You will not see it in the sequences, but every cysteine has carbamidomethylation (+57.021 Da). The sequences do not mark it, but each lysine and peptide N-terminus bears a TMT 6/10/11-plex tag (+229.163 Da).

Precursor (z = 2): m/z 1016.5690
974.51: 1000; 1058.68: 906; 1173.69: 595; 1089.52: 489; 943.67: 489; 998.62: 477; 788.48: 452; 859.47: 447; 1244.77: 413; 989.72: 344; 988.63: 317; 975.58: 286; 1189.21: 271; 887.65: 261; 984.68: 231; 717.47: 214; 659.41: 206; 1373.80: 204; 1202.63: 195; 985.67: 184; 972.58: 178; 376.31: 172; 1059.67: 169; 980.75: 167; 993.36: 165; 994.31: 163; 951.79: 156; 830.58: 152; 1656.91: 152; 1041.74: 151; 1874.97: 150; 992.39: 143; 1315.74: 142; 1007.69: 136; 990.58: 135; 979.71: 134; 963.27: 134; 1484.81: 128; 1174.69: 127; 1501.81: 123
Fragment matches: b7 (974.51) | y7 (1058.68) | y8 (1173.69) | b8 (1089.52) | y6 (943.67) | b5 (788.48) | b6 (859.47) | y9 (1244.77) | b7 isotope (975.58) | y4 (717.47) | b4 (659.41) | y10 (1373.80) | b9 (1202.63) | y1 (376.31) | y7 isotope (1059.67) | y5 (830.58) | b13 (1656.91) | b10 (1315.74) | p-H2O++ (1007.69) | y11-NH3 (1484.81) | y8 isotope (1174.69) | y11 (1501.81)
Peptide candidates:
1. STLQEAN[+0.9840]DILNNLK (firm)
Modified residues: deamidation on N7
Error: -1.0 ppm
Bonds covered: 9 of 13
Protein: Laminin subunit gamma-1 (Lamc1, P02468)
Protein positions: 1356-1369
Taxon: Mus musculus
Residues whose order the peaks leave open: S1-L3, N11-L13

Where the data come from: Sample organism: Mus musculus. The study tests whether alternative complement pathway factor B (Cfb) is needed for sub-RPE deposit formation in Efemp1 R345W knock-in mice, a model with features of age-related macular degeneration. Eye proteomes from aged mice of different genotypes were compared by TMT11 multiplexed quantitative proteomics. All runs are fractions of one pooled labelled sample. The protein sample was treated with trypsin for digestion. MS2 spectra: CID, acquired on Orbitrap Fusion Lumos. Low-resolution MS/MS; allow 0.5 m/z on fragment masses.